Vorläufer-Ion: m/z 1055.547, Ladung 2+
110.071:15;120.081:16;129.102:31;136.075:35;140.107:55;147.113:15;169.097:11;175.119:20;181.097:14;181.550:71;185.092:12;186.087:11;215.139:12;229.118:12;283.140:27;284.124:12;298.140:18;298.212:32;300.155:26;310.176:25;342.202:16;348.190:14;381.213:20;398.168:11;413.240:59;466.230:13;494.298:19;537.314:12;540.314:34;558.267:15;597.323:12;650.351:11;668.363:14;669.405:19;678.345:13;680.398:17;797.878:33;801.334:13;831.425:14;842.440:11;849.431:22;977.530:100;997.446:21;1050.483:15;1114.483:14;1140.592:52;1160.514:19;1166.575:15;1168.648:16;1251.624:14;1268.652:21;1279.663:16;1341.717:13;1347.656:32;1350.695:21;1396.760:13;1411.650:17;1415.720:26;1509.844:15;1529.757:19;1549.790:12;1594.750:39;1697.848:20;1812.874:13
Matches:
1. LK[Propionyl]DPANFQYPAESVLAYK - 0.90
Modifications: propionylation on K2; Formula: C99H148N22O29; Calculated monoisotopic mass: 2109.0783 Da; Intensity explained: 49%; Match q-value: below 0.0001; Source protein: NAD(P)H dehydrogenase [quinone] 1 (NQO1, P15559); Observed mass: 2109.079 Da
Peak identities:
120.081,immonium F
129.102,y1-H2O
136.075,immonium Y
147.113,y1
283.140,internal PAN
284.124,internal DPA
298.140,internal PAE
298.212,b2
310.176,y2
348.190,internal LAY
381.213,y3
398.168,internal DPAN
413.240,b3
494.298,y4
558.267,internal PANFQ
597.323,internal PAESVL
678.345,b6-NH3
680.398,y6
842.440,b7
849.431,y15^2
977.530,y9
1140.592,y10
1251.624,y11-NH3
1268.652,y11
1415.720,y12
1529.757,y13
1697.848,y15
1812.874,y16

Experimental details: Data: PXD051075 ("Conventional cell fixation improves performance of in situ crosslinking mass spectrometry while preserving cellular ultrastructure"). The study's record names Escherichia coli and Homo sapiens. The sample: strain: A549; material: cells; treatment: no fixation; dose: 1 mM labeling reagent; time: 30 min labeling; medium: Ham's F-12K with 10% FBS. Protein cleavage by trypsin. Fragment spectra were generated by HCD and measured on Orbitrap Eclipse.